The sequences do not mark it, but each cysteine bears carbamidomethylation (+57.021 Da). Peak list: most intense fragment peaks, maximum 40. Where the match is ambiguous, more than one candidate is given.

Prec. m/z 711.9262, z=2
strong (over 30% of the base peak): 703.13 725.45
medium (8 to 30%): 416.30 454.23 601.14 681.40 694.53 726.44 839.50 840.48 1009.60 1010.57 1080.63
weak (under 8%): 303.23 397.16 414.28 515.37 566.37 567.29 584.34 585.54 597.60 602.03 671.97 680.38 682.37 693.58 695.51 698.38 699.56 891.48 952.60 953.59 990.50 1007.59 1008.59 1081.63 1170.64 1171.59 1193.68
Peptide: QTLAGLNPIVIQR [confident]
PTMs: none
Formula: C63H111N19O18
Cleavages seen: 9 of 12
Protein match: Lipoxygenase (KP509_04G085100, A0A8T2UYV8)
Residues: 456-468
Measured neutral mass: 1421.838 Da
Residues whose order the peaks leave open: Q1-T2, P8-I9, Q12-R13
Fragment annotation:
- 703.13: p-H2O^2+
- 725.45: y6
- 839.50: y7
- 1009.60: y9
- 416.30: y3
- 1080.63: y10
- 726.44: y6 iso1
- 681.40: b7-NH3
- 840.48: y7 iso1
- 1010.57: y9 iso1
- 454.23: b5-NH3
- 567.29: b6-NH3
- 698.38: b7
- 515.37: y4
- 952.60: y8
- 1007.59: b10
- 990.50: b10-NH3
- 566.37: b6-H2O
- 1081.63: y10 iso1
- 1193.68: y11
- 699.56: b7 iso1
- 680.38: b7-H2O
- 303.23: y2
- 597.60: y11^2+
- 397.16: b4-NH3
- 891.48: b9-NH3
- 584.34: b6
- 953.59: y8 iso1
- 1008.59: b10 iso1
- 682.37: b7-NH3 iso1
- 414.28: b4

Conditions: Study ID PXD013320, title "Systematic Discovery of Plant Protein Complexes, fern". The sample comes from Ceratopteris richardii. Proteins were subjected to digestion with trypsin. Spectrometer: Orbitrap Fusion. The fragment scans are low resolution (about ±0.5 m/z).